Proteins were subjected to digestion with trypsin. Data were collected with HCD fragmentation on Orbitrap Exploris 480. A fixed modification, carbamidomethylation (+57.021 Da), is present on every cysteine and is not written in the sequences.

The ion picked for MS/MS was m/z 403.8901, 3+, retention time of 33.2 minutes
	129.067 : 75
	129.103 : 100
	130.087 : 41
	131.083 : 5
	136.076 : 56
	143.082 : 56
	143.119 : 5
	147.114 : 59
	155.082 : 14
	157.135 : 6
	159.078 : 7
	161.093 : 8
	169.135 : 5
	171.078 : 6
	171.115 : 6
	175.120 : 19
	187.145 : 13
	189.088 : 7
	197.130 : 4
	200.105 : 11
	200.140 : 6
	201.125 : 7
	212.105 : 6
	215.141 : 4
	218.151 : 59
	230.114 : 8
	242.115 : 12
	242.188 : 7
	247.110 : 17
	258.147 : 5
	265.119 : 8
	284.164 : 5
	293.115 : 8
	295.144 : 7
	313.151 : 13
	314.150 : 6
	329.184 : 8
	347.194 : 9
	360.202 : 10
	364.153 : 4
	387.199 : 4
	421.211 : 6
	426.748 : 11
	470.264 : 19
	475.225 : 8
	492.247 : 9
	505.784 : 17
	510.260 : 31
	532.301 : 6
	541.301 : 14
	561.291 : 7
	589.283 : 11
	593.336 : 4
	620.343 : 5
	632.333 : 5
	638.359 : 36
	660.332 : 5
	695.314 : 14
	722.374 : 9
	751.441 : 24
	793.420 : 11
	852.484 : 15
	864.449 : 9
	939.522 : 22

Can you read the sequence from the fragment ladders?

Given a precursor m/z of 403.8901 and a charge of 3+, the neutral mass equals 1208.648 Da.

We read the y series from the C-terminus, starting from water plus a proton (19.018):
y1 147.114: +128.096 = K
y2 218.151: +71.037 = A
y3 347.194: +129.043 = E
y4 510.260: +163.066 = Y
y5 638.359: +128.099 = K
y6 751.441: +113.082 = L/I
y7 852.484: +101.043 = T
y8 939.522: +87.038 = S
Delta (MH+ - last y): 270.13 = tentatively N + R, order unknown

The b-ion series, read from the N-terminus, with a start of 1.007 (one proton):
b(n) 129.067: +128.060 = tentatively Q, or A + G, order unknown
b(n) 200.105: +71.038 = A

Given the precursor mass, the b ion at 200.105 and the y ion at 939.522 break bonds that are 71.04 apart: A

Result: [gap 128.060]AASTLKYEAK, incomplete where a mass is shown. L is written for L/I.

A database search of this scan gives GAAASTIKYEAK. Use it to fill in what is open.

128.060: GA, 128.059 by calculation
Total: 1208.640 Da calculated, 1208.648 Da from the precursor.

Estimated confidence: very strong, 99%
Ion assignments:
y1-H2O+: 129.103
b2+: 129.067
y1+: 147.114
y2+: 218.151
immonium Y: 136.076
int. AA: 143.082
y1-NH3+: 130.087
y5+: 638.359
y4+: 510.260
y6+: 751.441
y8+: 939.522
y8++: 470.264
y9++: 505.784
y7+: 852.484
y10++: 541.301
int. TI-CO: 187.145
y7++: 426.748
b3+: 200.105
y3+: 347.194
y4-H2O+: 492.247
int. YE-CO: 265.119
int. AAS: 230.114
int. ST-CO: 161.093
y3-H2O+: 329.184
int. YE: 293.115
int. IK: 242.188
int. AS: 159.078
y2-NH3+: 201.125
int. ST: 189.088
int. KYE: 421.211
int. AAS-H2O: 212.105
int. ST-H2O: 171.078
y2-H2O+: 200.140
y10-H2O++: 532.301
y5-H2O+: 620.343
int. AS-CO: 131.083
int. YEA: 364.153
int. TI-H2O: 197.130
int. TI: 215.141